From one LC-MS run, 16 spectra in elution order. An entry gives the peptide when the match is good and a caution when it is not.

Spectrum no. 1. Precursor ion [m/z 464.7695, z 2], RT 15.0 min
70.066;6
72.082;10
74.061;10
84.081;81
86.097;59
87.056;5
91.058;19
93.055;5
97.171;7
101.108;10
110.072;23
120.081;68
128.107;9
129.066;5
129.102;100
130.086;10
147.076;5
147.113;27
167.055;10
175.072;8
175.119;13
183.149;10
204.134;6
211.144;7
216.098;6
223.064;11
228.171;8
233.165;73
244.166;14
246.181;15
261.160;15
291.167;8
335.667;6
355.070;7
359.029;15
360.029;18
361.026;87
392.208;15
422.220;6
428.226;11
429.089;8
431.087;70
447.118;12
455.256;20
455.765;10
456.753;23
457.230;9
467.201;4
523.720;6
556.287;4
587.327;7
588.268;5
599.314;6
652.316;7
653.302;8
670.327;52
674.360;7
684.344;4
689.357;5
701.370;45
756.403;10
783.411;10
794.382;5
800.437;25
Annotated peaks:
m/z 175.119: y1
m/z 587.327: y6
m/z 701.370: y7
m/z 800.437: y8
m/z 228.171: b2
m/z 684.344: y7-NH3
m/z 783.411: y8-NH3
m/z 392.208: y8-NH3²⁺
m/z 211.144: b2-NH3
m/z 101.108: a1
m/z 455.765: parent-H2O²⁺
m/z 72.082: V immonium
m/z 84.081: K-NH3 immonium
m/z 86.097: L/I immonium
m/z 87.056: N immonium
Proposed sequence: KVNGANGIR - 85%
Cleavages seen: 4 of 8
Likely co-fragmented peptide: FINQHSGK [z=2] - y1 147.113, y2 204.134, b2 261.160, y3 291.167, y4 428.226, y5 556.287, y6 670.327

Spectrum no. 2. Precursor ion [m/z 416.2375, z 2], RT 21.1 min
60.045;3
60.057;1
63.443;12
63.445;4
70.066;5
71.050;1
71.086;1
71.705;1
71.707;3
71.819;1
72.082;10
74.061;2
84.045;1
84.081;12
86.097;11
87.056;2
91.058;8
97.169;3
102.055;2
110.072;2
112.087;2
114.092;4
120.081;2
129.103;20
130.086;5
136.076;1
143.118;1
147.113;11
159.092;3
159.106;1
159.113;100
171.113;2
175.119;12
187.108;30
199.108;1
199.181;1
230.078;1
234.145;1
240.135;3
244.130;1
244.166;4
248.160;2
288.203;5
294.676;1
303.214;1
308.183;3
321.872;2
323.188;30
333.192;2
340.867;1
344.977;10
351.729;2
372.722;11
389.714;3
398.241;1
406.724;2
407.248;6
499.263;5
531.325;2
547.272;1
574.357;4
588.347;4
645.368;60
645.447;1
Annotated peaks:
m/z 175.119: y1
m/z 303.214: y2
m/z 531.325: y4
m/z 588.347: y5
m/z 294.676: y5²⁺
m/z 645.368: y6
m/z 323.188: y6²⁺
m/z 372.722: y7²⁺
m/z 187.108: b2
m/z 244.130: b3
m/z 60.045: a1
m/z 159.113: a2
m/z 230.078: internal GGD
m/z 72.082: V immonium
m/z 84.081: K-NH3 immonium
m/z 86.097: L/I immonium
m/z 112.087: R-NH3 immonium
Proposed sequence: SVGGDLKR - 80%

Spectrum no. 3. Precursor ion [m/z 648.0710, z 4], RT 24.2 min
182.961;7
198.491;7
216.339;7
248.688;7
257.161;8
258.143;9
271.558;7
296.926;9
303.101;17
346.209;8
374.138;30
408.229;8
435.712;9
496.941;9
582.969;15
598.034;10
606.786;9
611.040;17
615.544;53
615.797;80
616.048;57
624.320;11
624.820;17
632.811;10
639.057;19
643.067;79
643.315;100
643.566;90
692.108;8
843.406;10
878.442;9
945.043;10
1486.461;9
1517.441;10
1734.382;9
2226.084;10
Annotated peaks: no assignments
Proposed sequence: no peptide assigned

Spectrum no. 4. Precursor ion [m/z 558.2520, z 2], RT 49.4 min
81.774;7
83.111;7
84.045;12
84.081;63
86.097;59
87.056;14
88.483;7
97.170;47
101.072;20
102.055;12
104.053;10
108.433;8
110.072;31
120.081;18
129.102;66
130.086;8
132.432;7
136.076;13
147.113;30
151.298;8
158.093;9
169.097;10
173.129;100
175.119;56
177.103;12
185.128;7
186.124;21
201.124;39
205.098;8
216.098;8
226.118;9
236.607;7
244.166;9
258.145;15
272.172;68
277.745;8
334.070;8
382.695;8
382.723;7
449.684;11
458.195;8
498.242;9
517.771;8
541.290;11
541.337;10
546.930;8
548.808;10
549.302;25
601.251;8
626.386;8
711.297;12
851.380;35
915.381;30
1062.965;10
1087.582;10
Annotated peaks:
m/z 175.119: y1
m/z 711.297: y5
m/z 915.381: y7
m/z 458.195: y7²⁺
m/z 201.124: b2
m/z 258.145: b3
m/z 158.093: y1-NH3
m/z 851.380: y7-CH4SO
m/z 449.684: y7-NH3²⁺
m/z 173.129: a2
m/z 84.045: Q-NH3 immonium
m/z 87.056: N immonium
m/z 101.072: Q immonium
m/z 104.053: M immonium
m/z 120.081: F immonium
Proposed sequence: TVGFNM[Oxidation]QM[Oxidation]R - 45%

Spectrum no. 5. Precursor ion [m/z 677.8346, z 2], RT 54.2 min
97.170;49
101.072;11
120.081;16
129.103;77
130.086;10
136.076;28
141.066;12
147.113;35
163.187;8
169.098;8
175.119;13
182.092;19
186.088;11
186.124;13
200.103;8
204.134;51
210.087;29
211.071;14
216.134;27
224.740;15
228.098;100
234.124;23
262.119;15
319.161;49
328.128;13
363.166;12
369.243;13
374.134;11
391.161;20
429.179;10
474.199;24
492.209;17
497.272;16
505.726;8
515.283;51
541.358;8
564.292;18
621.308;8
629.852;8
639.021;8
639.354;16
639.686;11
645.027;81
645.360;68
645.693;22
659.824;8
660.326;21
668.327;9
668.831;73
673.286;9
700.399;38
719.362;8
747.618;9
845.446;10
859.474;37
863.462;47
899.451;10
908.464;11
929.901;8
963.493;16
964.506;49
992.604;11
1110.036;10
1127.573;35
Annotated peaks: no assignments
Proposed sequence: not identified

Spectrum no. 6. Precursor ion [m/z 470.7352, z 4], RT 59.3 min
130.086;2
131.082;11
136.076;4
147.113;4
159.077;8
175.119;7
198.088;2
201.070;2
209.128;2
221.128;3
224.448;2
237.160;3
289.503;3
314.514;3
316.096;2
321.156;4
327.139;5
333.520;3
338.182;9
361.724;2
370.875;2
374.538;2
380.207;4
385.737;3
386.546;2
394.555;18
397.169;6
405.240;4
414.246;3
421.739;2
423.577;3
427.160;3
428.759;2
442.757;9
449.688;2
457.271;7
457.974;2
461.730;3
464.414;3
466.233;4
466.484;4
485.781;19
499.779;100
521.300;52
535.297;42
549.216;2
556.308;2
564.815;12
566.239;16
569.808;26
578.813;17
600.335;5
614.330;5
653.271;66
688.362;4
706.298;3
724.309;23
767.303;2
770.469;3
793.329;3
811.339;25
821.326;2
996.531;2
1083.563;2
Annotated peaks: no assignments
Proposed sequence: none found

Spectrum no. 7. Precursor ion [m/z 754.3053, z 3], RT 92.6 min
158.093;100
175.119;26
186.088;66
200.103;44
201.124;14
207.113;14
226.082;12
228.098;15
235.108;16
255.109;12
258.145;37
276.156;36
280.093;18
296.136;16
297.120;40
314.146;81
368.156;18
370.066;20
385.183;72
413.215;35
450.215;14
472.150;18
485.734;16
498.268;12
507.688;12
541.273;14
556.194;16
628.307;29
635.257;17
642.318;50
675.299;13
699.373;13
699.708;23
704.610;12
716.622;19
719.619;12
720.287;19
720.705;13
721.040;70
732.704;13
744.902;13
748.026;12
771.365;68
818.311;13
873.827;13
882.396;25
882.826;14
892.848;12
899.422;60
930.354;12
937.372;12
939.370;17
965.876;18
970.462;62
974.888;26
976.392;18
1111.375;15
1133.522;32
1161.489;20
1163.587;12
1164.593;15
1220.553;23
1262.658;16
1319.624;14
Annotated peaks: no assignments
Proposed sequence: unidentified

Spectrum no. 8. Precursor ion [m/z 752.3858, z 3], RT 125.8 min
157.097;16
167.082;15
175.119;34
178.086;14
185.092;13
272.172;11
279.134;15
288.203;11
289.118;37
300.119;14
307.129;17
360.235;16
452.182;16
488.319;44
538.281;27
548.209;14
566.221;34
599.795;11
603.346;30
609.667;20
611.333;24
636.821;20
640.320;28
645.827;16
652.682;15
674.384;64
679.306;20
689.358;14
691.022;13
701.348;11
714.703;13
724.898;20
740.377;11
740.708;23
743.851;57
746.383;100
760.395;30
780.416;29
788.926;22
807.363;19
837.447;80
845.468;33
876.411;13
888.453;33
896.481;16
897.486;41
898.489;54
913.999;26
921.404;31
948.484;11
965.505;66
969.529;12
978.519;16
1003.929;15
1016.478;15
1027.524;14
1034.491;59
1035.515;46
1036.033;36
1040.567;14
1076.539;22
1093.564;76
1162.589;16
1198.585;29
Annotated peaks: no assignments
Proposed sequence: no peptide assigned

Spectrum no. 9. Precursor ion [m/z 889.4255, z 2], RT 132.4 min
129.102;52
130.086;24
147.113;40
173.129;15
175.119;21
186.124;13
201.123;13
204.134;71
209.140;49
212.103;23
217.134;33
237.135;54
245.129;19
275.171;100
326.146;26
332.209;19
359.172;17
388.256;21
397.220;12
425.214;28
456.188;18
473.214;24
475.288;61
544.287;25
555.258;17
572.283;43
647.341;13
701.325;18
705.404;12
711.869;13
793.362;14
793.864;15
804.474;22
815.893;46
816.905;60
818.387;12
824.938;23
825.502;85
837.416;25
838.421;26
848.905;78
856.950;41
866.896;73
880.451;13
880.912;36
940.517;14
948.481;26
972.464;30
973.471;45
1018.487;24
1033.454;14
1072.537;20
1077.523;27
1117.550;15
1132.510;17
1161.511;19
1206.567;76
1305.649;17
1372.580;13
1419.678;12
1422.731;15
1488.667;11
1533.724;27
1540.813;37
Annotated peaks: no assignments
Proposed sequence: no peptide assigned

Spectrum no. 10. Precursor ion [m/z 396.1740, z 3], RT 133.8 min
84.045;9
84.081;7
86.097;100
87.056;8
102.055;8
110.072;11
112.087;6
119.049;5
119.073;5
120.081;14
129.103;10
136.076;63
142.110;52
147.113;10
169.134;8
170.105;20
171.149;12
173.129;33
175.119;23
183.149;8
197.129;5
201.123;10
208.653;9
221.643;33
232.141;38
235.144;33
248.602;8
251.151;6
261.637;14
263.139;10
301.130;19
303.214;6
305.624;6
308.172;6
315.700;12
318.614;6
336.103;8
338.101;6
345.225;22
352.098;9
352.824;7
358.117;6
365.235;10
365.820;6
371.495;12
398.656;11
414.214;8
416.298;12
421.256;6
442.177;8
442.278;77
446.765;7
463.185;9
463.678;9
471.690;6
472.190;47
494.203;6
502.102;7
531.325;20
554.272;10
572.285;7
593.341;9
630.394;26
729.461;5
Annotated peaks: no assignments
Proposed sequence: none found
Part of the spectrum fits: YHISALYVVDLKR [z=4] - y1 175.119, b2 301.130, y2 303.214, b3 414.214, y3 416.298, y4 531.325, b5 572.285, y5 630.394, y6 729.461

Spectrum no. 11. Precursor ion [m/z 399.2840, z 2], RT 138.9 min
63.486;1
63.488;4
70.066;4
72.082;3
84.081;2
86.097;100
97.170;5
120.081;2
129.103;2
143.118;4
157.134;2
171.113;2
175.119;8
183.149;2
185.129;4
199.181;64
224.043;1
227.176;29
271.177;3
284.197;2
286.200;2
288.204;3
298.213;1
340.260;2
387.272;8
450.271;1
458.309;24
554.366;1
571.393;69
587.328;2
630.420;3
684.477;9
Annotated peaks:
m/z 175.119: y1
m/z 288.204: y2
m/z 387.272: y3
m/z 458.309: y4
m/z 571.393: y5
m/z 286.200: y5²⁺
m/z 684.477: y6
m/z 227.176: b2
m/z 340.260: b3
m/z 271.177: y2-NH3
m/z 554.366: y5-NH3
m/z 199.181: a2
m/z 143.118: internal AV-CO
m/z 157.134: internal LA-CO
m/z 171.113: internal AV
m/z 185.129: internal LA
m/z 284.197: internal LAV
m/z 298.213: internal LLA
m/z 72.082: V immonium
m/z 86.097: L/I immonium
Proposed sequence: LLLAVIR - 90%
Cleavages seen: 6 of 6

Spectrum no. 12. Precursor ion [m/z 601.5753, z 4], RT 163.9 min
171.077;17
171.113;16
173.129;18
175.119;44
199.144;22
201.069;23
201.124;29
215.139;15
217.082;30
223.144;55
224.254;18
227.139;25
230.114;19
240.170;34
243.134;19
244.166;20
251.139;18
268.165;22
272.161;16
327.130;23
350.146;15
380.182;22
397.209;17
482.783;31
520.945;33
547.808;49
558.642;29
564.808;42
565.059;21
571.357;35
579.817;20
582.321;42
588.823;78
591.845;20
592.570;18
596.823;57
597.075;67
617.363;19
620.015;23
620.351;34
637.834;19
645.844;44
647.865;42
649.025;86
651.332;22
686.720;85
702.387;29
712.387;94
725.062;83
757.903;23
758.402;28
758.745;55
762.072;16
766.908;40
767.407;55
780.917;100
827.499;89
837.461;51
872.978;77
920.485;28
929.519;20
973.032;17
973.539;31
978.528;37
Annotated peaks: no assignments
Proposed sequence: unidentified

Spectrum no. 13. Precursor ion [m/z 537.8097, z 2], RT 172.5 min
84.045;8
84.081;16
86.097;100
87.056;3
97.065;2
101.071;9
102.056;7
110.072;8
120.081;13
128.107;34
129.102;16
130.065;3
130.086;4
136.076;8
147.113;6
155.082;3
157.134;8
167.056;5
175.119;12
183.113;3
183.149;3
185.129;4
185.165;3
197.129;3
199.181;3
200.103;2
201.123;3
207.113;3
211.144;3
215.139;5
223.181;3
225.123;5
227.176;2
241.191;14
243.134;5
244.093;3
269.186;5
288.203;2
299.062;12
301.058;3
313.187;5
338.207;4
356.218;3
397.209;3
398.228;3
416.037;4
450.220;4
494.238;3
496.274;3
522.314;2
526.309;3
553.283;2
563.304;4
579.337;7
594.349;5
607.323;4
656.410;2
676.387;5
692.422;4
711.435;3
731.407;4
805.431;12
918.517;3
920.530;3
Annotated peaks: no assignments
Proposed sequence: no reliable match

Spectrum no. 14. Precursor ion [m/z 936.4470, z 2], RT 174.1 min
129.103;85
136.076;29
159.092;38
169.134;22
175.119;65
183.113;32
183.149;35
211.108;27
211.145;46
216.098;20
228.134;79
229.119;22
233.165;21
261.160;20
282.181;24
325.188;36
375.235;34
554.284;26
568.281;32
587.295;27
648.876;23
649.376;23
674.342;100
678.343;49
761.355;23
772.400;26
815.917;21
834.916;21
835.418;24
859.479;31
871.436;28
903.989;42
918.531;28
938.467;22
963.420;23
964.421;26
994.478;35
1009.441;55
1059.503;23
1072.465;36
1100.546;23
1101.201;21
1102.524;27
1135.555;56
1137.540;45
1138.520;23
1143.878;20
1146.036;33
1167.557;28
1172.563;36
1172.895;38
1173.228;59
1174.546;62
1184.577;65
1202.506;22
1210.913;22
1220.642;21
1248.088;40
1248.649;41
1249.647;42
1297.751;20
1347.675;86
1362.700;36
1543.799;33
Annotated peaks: no assignments
Proposed sequence: unidentified

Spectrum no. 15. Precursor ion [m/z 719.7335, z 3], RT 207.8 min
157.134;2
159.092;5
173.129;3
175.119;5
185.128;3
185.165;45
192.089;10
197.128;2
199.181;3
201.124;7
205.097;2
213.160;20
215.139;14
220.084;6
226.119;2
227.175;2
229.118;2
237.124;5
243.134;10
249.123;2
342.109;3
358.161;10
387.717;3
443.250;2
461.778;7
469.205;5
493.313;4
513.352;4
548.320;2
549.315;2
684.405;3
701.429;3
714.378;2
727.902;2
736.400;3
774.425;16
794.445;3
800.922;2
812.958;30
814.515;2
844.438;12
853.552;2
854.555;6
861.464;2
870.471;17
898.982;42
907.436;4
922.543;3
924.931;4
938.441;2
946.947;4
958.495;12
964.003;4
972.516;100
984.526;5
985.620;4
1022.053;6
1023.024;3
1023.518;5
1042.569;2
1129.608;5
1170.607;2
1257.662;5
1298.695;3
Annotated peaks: no assignments
Proposed sequence: unidentified
Part of the spectrum fits: LEDISETIQSC[Nethylmaleimide]LSTPLRK [z=3] - b2 243.134, b3 358.161, y4 513.352, y6 701.429, y7 814.515, y8 1042.569, y9 1129.608, y10 1257.662

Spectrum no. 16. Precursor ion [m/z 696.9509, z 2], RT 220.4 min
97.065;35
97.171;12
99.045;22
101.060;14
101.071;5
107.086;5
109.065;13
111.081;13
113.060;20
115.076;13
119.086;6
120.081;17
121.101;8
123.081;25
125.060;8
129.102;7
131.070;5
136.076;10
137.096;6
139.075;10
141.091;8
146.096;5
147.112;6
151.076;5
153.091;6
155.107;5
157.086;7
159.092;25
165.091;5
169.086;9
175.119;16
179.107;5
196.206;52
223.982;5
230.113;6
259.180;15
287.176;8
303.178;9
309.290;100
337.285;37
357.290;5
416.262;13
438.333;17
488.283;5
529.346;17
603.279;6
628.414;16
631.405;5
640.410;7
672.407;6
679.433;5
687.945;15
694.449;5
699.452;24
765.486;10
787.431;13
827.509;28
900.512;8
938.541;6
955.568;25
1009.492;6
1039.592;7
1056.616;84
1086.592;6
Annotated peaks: no assignments
Proposed sequence: unassigned

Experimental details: The sample was sourced from Drosophila melanogaster. Sample details: strain: S2R+; material: cells; genotype: control knockdown (lacZ dsRNA). Digestion of the proteins employed trypsin. For these measurements the instrument was Q Exactive Plus and fragmentation was done by HCD.